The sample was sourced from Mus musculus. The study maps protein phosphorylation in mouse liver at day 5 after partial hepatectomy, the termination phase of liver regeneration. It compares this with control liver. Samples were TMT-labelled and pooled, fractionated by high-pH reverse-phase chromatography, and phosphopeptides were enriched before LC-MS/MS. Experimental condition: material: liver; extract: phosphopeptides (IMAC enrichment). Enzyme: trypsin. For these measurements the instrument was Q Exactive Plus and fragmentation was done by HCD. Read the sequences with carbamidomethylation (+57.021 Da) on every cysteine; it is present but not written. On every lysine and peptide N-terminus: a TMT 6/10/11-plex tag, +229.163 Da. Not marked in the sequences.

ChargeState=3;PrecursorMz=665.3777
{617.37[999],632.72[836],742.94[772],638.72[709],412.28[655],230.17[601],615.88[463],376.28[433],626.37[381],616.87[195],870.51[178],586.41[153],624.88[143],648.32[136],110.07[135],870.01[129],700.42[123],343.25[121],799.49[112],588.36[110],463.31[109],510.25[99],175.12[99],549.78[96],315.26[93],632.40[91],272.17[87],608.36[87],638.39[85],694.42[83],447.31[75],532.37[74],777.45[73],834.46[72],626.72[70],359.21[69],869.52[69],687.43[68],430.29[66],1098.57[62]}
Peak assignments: 376.28 y1 +K, 447.31 y2 +A, 694.42 y8(2+), 742.94 y9(2+) +P, 343.25 b1 +I, 510.25 b2 +S(+79.97), 430.29 y2-NH3, 777.45 y10-H3PO4(2+), 412.28 b2-H3PO4, 315.26 a1, 632.72 p-H3PO4(3+), 230.17 whole tag
Peptide matches:
* IS(+79.97)PPVKEEEAK: 99%
Modifications: phosphorylation on S2; Monoisotopic mass: 1993.1105 Da; Matched intensity: 43%; Bonds covered: 5 of 10; Protein: Zinc finger CCCH domain-containing protein 14 (Zc3h14, Q8BJ05); Organism: Mus musculus; Stretches of unproven order: P4-E9